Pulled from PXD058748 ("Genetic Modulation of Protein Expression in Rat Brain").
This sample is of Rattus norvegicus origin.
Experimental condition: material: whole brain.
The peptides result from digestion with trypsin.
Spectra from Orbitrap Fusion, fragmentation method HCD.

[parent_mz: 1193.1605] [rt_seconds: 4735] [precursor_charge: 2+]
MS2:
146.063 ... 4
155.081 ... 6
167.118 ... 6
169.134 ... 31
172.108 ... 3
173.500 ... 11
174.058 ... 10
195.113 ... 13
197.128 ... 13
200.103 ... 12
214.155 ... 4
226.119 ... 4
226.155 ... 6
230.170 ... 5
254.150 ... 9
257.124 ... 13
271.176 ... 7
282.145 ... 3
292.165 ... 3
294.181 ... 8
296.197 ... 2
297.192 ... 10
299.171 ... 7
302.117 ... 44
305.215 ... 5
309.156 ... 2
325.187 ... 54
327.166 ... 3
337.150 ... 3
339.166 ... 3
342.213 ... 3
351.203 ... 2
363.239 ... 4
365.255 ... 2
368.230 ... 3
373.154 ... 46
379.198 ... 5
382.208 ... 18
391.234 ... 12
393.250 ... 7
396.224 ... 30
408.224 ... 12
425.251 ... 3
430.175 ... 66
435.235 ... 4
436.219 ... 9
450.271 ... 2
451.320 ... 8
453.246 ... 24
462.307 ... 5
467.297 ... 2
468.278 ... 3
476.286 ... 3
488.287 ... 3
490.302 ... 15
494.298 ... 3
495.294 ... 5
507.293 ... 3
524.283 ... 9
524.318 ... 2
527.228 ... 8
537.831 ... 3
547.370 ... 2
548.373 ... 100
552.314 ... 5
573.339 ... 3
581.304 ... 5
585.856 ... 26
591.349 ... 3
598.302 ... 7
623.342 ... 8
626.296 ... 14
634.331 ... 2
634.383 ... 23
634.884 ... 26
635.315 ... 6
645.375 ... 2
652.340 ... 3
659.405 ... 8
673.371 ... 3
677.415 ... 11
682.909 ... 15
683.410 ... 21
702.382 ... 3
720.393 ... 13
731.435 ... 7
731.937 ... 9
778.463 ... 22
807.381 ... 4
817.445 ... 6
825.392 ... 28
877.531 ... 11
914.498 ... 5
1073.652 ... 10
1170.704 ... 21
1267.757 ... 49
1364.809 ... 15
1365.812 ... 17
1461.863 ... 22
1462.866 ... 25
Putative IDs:
1. [+42.0106]-MQAGPVQAVPPPPPVVTEPK[+304.2071] (near certain)
Mods: acetylation on the N-terminus and a TMTpro tag on K20 | Calculated monoisotopic mass: 2384.3098 Da | Bond coverage: 17 of 19 | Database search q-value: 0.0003 | Protein: Splicing factor 3A subunit 1 (Sf3a1, D3ZQM0) | Species: Rattus norvegicus | Neutral mass: 2384.306 Da
What each peak is:
a1: 146.063
internal GP: 155.081
internal PP-CO: 167.118
internal PV-CO: 169.134
internal QA-CO: 172.108
b1: 174.058
internal PP: 195.113
internal PV: 197.128
internal QA: 200.103
internal AGP: 226.119
internal GPV: 254.150
internal QAG: 257.124
internal PPP: 292.165
internal VPP: 294.181
internal PVV: 296.197
internal VQA: 299.171
b2: 302.117
cleaved tag: 305.215
internal PVQ: 325.187
b3: 373.154
internal GPVQ: 382.208
internal VPPP: 391.234
internal PPVV: 393.250
internal PVQA: 396.224
b4: 430.175
y1: 451.320
internal PPPPV: 488.287
internal PPPVV: 490.302
internal PPVVT: 494.298
internal PVQAV: 495.294
b5: 527.228
y2: 548.373
internal PPPVVT: 591.349
a6: 598.302
internal PPVVTE: 623.342
b6: 626.296
y3-H2O: 659.405
y3: 677.415
y10(2+): 682.909
y10(2+) iso1: 683.410
y11(2+): 731.435
y11(2+) iso1: 731.937
y4: 778.463
b8-H2O: 807.381
b8: 825.392
y5: 877.531
y7: 1073.652
y8: 1170.704
y9: 1267.757
y10: 1364.809
y10 iso1: 1365.812
y11: 1461.863
y11 iso1: 1462.866